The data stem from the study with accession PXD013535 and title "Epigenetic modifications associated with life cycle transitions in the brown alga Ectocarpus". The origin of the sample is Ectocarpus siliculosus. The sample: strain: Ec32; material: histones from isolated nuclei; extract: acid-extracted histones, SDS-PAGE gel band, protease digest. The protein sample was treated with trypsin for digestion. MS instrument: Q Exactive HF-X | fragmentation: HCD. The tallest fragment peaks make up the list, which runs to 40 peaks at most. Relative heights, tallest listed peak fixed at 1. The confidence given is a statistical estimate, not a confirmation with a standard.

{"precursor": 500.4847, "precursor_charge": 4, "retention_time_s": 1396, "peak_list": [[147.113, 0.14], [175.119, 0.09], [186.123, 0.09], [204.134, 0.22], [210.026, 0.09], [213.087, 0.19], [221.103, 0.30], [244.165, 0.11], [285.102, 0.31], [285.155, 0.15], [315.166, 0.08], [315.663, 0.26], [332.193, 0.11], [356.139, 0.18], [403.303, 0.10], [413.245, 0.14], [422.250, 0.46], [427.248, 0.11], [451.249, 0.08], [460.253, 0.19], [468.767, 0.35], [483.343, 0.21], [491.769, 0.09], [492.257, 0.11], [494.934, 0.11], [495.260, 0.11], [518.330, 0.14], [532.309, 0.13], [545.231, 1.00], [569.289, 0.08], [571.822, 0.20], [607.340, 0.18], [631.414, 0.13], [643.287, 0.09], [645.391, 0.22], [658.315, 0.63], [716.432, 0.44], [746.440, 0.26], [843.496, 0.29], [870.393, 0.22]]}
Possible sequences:
1. ENGKWVM[Oxidation]VEHHSSAM[Oxidation]PK, probability 0.60
2. other, probability 0.40
Neutral mass: 1997.910 Da
Annotation:
y1: 147.113
y2: 244.165
y11++: 643.287
Probably mixed in: ADRSDIPDIDKKK/3 at m/z 500.94, with y3 403.303, y4 518.330, b5 545.231, y5 631.414, b6 658.315, y6 746.440, y7 843.496, b8 870.393